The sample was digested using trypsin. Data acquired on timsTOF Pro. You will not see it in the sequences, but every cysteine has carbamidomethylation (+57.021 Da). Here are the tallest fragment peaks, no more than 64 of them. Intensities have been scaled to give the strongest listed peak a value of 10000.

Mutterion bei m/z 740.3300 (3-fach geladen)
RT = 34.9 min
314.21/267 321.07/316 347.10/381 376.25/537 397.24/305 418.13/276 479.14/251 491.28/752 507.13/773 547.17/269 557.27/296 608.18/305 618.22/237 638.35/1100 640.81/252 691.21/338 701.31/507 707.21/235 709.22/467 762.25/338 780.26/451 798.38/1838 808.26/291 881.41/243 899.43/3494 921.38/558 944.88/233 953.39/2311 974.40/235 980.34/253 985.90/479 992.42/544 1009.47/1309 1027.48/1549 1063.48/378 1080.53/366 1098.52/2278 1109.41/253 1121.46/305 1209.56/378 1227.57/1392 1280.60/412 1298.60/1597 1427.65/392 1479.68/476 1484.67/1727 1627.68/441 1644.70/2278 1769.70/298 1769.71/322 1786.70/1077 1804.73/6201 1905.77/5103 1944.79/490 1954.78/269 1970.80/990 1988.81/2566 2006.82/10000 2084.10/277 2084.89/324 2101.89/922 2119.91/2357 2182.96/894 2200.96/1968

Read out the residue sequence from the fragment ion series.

Neutral precursor mass: 2217.968 Da, from m/z 740.3300 at charge 3+.

Starting from water plus a proton (19.018), the y series reads from the C-terminus:
y? 376.25: +357.23 = a gap, not read here
y? 491.28: +115.03 = D
y? 638.35: +147.07 = F
y? 798.38: +160.03 = C(+57.02)
y? 899.43: +101.05 = T
y? 1027.48: +128.05 = Q
y? 1098.52: +71.04 = A
y? 1227.57: +129.05 = E
y? 1298.60: +71.03 = A
y? 1427.65: +129.05 = E
y? 1484.67: +57.02 = G
y? 1644.70: +160.03 = C(+57.02)
y? 1804.73: +160.03 = C(+57.02)
y? 1905.77: +101.04 = T
y? 2006.82: +101.05 = T
y? 2119.91: +113.09 = L/I
From the end of the y ladder to the whole peptide (MH+): 99.07 = V

b ladder (N-terminus first), start = proton (1.007):
b? 314.21: +313.20 = a gap, not read here
b? 921.38: +607.17 = a gap, not read here
b? 992.42: +71.04 = A
b? 1121.46: +129.04 = E
b? 1944.79: +823.33 = a gap, not read here
Last b -> MH+ - H2O (whole peptide): 256.17 = perhaps K + K

Across the two ladders, b 1944.79 to the complement of y 376.25: 101.06 = T

These singly charged ions give only part of the sequence: VLTTCCGEAEAQTCFDT(256.17 Da). Any L could be I.

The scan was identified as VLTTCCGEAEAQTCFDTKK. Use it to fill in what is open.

KK accounts for the 256.17 gap (calc. 256.190).
Peptide mass: 2217.970 Da (calculated).

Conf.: 99%
Annotated peaks:
- 2006.82: y17
- 1804.73: y15
- 1905.77: y16
- 899.43: y7
- 1988.81: y17-18
- 2119.91: y18
- 953.39: y16^2
- 1098.52: y9
- 1644.70: y14
- 798.38: y6
- 1484.67: y13
- 1298.60: y11
- 1027.48: y8
- 1227.57: y10
- 1009.47: y8-18
- 638.35: y5
- 1786.70: y15-18
- 2101.89: y18-18
- 507.13: int CCGE
- 491.28: y4
- 921.38: b8
- 992.42: b9
- 376.25: y3
- 1944.79: b17
- 1627.68: y14-17
- 1280.60: y11-18
- 1427.65: y12
- 347.10: int CGE
- 1209.56: y10-18
- 321.07: int CC
- 397.24: b4-18
- 1121.46: b10
- 557.27: b5-18
- 314.21: b3
- 479.14: int TCCG
- 974.40: b9-18
- 944.88: y16-17^2